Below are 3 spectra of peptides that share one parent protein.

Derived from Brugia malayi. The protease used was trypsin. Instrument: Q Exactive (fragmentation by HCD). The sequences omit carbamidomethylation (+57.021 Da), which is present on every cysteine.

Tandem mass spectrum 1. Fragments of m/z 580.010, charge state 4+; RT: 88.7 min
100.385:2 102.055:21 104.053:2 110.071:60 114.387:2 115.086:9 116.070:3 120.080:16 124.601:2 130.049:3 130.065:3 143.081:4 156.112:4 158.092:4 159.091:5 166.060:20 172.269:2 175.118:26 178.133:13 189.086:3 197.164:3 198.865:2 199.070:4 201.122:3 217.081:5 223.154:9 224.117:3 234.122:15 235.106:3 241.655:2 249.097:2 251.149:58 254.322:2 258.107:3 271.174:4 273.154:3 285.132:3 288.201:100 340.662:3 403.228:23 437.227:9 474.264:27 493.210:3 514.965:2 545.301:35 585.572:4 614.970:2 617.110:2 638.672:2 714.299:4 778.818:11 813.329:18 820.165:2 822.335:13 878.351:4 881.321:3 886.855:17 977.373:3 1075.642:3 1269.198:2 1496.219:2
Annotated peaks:
175.12: y1
288.20: y2
403.23: y3
474.26: y4
545.30: y5
273.15: y5++
251.15: b2
437.23: b3
714.30: b11++
778.82: b12++
822.34: b13++
886.86: b14++
158.09: y1-NH3
271.17: y2-NH3
813.33: b13-H2O++
223.15: a2
115.09: int AA-CO
143.08: int AA
189.09: int ES-CO
199.07: int ES-H2O
217.08: int ES
258.11: int AAD
285.13: int FH
102.06: immonium E
110.07: immonium H
120.08: immonium F
159.09: immonium W
Assignment: LHWEDFDFHEAESEAADIR
Certainty: very high, 99%
Alternative assignments: none found

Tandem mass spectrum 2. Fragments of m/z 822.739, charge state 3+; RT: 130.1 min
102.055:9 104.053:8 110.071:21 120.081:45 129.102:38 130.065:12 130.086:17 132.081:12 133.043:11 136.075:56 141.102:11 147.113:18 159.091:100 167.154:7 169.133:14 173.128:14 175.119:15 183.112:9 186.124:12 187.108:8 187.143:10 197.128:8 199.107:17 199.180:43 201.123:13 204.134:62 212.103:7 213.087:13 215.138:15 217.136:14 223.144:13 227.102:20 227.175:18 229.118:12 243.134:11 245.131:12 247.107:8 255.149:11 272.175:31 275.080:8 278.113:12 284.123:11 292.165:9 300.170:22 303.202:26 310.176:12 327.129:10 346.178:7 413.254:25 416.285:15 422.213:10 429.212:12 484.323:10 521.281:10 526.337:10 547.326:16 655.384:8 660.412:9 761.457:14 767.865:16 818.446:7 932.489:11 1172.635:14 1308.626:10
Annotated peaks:
147.11: y1
204.13: y2
303.20: y3
416.29: y4
547.33: y5
660.41: y6
761.46: y7
1308.63: y12
767.87: y14++
227.18: b2
413.25: b3
526.34: b4
655.38: b5
818.45: b6
932.49: b7
129.10: y1-H2O
130.09: y1-NH3
186.12: y2-H2O
187.11: y2-NH3
199.18: a2
187.14: int TI-CO
197.13: int TI-H2O
199.11: int PE-CO
212.10: int NP
215.14: int TI
217.14: int IM-CO
227.10: int PE
243.13: int LE
245.13: int IM
272.18: int IW-CO
275.08: int CN
278.11: int YN
284.12: int PEG
300.17: int IW
346.18: int TIM
429.21: int WLE
102.06: immonium E
104.05: immonium M
133.04: immonium C(cam)
136.08: immonium Y
159.09: immonium W
Assignment: LIWLEYNPEGSCNETIMLVGK
Certainty: very high, 99%
Alternative assignments: none found

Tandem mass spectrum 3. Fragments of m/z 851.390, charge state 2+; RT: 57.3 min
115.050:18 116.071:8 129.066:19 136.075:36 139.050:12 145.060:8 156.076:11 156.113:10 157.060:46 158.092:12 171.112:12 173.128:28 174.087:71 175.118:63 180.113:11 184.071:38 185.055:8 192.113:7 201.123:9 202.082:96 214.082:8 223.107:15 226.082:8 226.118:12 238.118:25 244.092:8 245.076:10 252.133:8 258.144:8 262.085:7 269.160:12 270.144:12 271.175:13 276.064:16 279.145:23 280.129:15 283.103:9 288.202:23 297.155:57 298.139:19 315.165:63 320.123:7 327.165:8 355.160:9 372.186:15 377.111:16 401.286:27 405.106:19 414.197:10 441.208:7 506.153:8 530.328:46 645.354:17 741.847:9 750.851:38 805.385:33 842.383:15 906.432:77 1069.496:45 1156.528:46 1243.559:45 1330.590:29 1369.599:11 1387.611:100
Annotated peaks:
175.12: y1
288.20: y2
401.29: y3
530.33: y4
645.35: y5
805.39: y6
906.43: y7
1069.50: y8
1156.53: y9
1243.56: y10
1330.59: y11
1387.61: y12
750.85: y13++
202.08: b2
315.17: b3
372.19: b4
158.09: y1-NH3
271.18: y2-NH3
1369.60: y12-H2O
741.85: y13-H2O++
184.07: b2-H2O
185.06: b2-NH3
297.16: b3-H2O
298.14: b3-NH3
355.16: b4-NH3
441.21: b5-H2O
174.09: a2
842.38: parent-H2O++
145.06: int GS
171.11: int IG
173.13: int SI-CO
201.12: int SI
245.08: int DE
258.14: int SIG
262.09: int TC
276.06: int CD
377.11: int TCD
405.11: int CDE
506.15: int TCDE
136.08: immonium Y
Assignment: NSIGSSSYTCDEIIR
Certainty: very high, 99%
Alternative assignments: none found

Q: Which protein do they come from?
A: Cytosol aminopeptidase domain-containing protein (Bma-lap-2, A0A4E9FSX9).

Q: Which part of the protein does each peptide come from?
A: LIWLEYNPEGSCNETIMLVGK (233-253), NSIGSSSYTCDEIIR (309-323), LHWEDFDFHEAESEAADIR (413-431).

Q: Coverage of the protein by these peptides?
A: The coverage comes to 55 of 510 residues, or 11%.